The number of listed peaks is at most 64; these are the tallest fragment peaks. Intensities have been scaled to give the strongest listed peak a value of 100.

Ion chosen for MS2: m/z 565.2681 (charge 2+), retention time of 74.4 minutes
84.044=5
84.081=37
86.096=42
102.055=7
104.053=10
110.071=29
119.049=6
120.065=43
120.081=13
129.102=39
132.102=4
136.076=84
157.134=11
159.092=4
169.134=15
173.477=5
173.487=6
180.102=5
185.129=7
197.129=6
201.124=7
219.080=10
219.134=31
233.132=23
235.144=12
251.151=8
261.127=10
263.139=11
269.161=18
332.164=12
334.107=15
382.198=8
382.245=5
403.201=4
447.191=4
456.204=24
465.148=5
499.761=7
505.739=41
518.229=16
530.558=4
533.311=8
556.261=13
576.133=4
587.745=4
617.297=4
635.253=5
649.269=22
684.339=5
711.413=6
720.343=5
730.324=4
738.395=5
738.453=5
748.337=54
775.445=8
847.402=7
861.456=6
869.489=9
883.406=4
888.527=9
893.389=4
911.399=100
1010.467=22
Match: ALM(+15.99)ADMVYVT, probability 0.99
Modifications: oxidation on M3
Molecular formula: C49H80N10O16S2
Calculated monoisotopic mass: 1128.5195 Da
Error: +1.9 ppm
Taxon: Homo sapiens
Observed mass: 1128.522 Da
Order not shown by the fragments: A1-L2
Fragment assignments:
L/I immonium	86.096
y(1)-H2O	102.055
M immonium	104.053
y(1)	120.065
Y immonium	136.076
a(2)	157.134
b(2)	185.129
y(2)-H2O	201.124
internal-M(+15.99)A	219.080
y(2)	219.134
internal-LM(+15.99)-CO	233.132
internal-VY-CO	235.144
internal-LM(+15.99)	261.127
internal-VY	263.139
b(3)	332.164
internal-M(+15.99)AD	334.107
y(3)	382.198
b(4)	403.201
internal-LM(+15.99)AD	447.191
internal-M(+15.99)ADM	465.148
b(5)	518.229
prec-H2O^2	556.261
b(6)	649.269
b(7)-CH4SO	684.339
a(7)	720.343
b(7)-H2O	730.324
b(7)	748.337
b(8)-CH4SO	847.402
a(8)	883.406
b(8)-H2O	893.389
b(8)	911.399
b(9)	1010.467

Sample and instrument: The sample originates from Homo sapiens. Sample conditions: run type: fraction series; strain: SK-N-MC expressing HLA-A*02:01; material: cells; health: Ewing sarcoma; treatment: interferon gamma; dose: 100 IU/mL; time: 24 h; extract: HLA class I peptides (bb7.2 immunoprecipitation); fraction: 5. Prep note: protease digestion skipped. Measured on Orbitrap Fusion (HCD).